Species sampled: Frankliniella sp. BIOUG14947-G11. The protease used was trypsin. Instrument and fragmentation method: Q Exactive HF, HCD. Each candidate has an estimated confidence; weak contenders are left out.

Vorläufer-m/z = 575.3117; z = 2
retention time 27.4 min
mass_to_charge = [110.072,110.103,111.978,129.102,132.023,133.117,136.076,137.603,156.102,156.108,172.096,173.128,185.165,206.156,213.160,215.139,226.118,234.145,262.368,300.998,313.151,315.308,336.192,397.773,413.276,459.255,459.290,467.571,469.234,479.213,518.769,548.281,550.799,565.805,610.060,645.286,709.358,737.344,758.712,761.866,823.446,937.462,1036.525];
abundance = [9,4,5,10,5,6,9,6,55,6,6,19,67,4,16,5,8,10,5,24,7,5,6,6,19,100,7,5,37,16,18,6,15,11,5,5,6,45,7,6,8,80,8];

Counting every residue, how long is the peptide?
9 residues in total.

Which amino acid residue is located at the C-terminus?
Lysine, K.

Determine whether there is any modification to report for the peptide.
Yes, namely lactylation on K3.

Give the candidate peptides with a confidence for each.
LVK(+72.02)YDPQSK, good, 90%

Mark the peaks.
y1-H2O = 129.10, Imm-Y = 136.08, a2 = 185.17, b2 = 213.16, int PQ = 226.12, y2 = 234.15, int PQS = 313.15, b3 = 413.28, y4 = 459.26, y7++ = 469.23, int K(+72.02)YD = 479.21, y8++ = 518.77, y6 = 737.34, y7 = 937.46, y8 = 1036.53

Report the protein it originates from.
Adipocyte plasma membrane-associated protein Hemomucin (LOC113208005, A0A6J1SQ17, Frankliniella occidentalis), residues 201 to 209.

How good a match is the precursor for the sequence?
Taking 575.3111 as the calculated m/z, the error equals +1.0 ppm.

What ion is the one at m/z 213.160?
At m/z 213.160 the ion is b2, which denotes the first 2 residues (LV), charge 1+.